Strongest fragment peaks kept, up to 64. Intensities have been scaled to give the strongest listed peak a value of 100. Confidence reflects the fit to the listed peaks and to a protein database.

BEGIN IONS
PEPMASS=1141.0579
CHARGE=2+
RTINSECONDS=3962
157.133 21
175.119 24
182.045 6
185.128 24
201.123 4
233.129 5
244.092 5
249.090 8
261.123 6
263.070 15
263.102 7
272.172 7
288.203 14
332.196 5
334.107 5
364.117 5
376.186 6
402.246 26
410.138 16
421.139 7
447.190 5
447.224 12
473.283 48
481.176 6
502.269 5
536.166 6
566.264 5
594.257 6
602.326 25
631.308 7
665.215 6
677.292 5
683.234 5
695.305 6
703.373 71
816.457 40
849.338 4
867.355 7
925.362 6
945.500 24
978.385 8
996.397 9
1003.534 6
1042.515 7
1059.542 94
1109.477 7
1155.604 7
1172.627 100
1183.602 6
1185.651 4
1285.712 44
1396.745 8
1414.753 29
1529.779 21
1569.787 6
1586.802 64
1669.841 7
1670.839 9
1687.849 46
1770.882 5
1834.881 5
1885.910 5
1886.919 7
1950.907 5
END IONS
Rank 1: ALFDM[+15.9949]TGDEIINEITEANLR
Probability correct: 99%
Also possible: none
PTMs: oxidation on M5
Elemental formula: C97H157N25O36S
Calculated mass: 2280.0944 Da
Matched intensity: 91%
Bonds covered: 18 of 19
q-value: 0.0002
Protein match: NADH dehydrogenase (Quinone) (Cthe_0429, A3DCI8)
Observed mass: 2280.101 Da
Assigned peaks:
1172.627  y10
1059.542  y9
703.373  y6
1586.802  y14
473.283  y4
1687.849  y15
1285.712  y11
816.457  y7
1414.753  y12
402.246  y3
602.326  y5
945.500  y8
185.128  b2
175.119  y1
1529.779  y13
157.133  a2
410.138  int. FDM[+15.9949]
263.070  int. DM[+15.9949]
288.203  y2
447.224  b4
1670.839  y15-H2O 13C
996.397  b9
1396.745  y12-H2O
249.090  int. M[+15.9949]T
978.385  b9-H2O
1109.477  b10
1155.604  y10-NH3
1042.515  y9-NH3
263.102  int. FD
867.355  b8
1886.919  y17-CH4SO 13C
631.308  b6-CH4SO
1669.841  y15-H2O
421.139  int. DM[+15.9949]TG
594.257  b5
695.305  b6
1569.787  y14-NH3
376.186  int. LFD
1885.910  y17-CH4SO
364.117  int. DM[+15.9949]T
244.092  int. NE
332.196  b3
677.292  b6-H2O
1770.882  y16-CH4SO
566.264  a5
1834.881  y16
849.338  b8-H2O

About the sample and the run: Experimental condition: organism: SEM1b microbial consortium (Ruminiclostridium thermocellum, Coprothermobacter proteolyticus, Methanothermobacter thermautotrophicus and others); material: cells from culture; medium: spruce cellulose medium; time: 23 h. Proteolytic enzyme: trypsin. For these measurements the instrument was Q Exactive and fragmentation was done by HCD.